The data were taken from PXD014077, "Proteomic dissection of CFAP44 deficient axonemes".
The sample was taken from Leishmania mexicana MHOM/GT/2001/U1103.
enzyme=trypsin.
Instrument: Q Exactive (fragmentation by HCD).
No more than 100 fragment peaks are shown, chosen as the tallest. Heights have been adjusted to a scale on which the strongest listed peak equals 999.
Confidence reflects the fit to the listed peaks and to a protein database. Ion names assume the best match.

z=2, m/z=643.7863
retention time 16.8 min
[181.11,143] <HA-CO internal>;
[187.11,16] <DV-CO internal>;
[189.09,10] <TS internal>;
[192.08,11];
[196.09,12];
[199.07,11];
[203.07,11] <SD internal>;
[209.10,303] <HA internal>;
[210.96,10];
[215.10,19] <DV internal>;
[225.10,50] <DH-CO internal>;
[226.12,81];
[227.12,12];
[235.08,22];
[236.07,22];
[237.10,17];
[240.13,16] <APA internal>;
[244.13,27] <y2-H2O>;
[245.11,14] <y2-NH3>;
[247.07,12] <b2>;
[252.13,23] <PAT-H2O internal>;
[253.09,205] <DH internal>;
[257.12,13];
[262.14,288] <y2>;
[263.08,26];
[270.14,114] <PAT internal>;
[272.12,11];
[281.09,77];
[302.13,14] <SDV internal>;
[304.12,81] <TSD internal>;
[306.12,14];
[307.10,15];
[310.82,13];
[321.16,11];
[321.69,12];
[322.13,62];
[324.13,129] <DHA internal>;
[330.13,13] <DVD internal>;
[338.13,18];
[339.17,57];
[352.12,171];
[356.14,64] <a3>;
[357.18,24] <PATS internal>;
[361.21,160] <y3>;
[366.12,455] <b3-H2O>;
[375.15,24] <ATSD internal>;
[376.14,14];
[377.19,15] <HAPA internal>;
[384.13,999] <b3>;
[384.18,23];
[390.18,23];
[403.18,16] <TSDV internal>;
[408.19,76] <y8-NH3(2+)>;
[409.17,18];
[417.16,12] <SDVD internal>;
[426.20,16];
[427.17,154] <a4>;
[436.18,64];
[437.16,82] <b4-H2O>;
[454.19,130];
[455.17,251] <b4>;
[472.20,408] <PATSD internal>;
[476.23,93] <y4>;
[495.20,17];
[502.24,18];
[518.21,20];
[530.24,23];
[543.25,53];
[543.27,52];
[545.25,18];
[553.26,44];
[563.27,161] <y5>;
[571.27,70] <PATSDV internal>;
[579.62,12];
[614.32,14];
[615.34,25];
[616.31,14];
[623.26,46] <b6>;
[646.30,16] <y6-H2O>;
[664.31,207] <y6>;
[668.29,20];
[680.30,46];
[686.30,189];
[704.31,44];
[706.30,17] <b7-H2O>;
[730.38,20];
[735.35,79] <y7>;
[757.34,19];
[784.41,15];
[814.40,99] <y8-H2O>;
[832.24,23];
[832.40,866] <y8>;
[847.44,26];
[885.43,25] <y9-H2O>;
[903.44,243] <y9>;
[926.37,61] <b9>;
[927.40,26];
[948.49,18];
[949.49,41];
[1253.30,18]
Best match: MDHAPATSDVDK (confidence 0.99)
Chemical formula: C52H83N15O21S
Mass error: -2.2 ppm
Matched intensity: 78%
Order not shown by the fragments: M1-D2, D11-K12